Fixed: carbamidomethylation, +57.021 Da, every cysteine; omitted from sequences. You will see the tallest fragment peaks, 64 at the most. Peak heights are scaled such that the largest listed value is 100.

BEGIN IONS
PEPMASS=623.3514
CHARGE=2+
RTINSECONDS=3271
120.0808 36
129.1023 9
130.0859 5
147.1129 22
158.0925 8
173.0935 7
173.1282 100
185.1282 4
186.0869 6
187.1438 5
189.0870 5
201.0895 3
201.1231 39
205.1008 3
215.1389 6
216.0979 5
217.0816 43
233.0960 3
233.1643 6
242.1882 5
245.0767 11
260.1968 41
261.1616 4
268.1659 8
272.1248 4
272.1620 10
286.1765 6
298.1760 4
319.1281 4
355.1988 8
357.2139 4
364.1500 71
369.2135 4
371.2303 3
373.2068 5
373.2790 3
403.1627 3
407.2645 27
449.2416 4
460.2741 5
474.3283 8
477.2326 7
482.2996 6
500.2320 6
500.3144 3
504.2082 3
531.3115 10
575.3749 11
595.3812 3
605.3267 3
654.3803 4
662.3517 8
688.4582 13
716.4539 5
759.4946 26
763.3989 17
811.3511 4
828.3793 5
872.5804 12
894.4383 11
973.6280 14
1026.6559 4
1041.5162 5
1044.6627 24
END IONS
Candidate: not identified

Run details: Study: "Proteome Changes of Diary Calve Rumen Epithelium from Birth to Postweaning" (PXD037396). Species sampled: Bos taurus. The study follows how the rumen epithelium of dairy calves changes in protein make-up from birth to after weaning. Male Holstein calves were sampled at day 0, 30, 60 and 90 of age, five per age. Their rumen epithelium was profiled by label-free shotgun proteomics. Experimental condition: strain: Holstein; material: rumen epithelium. Protease for the digest: trypsin. Spectra were acquired by HCD fragmentation; the instrument was Q Exactive HF.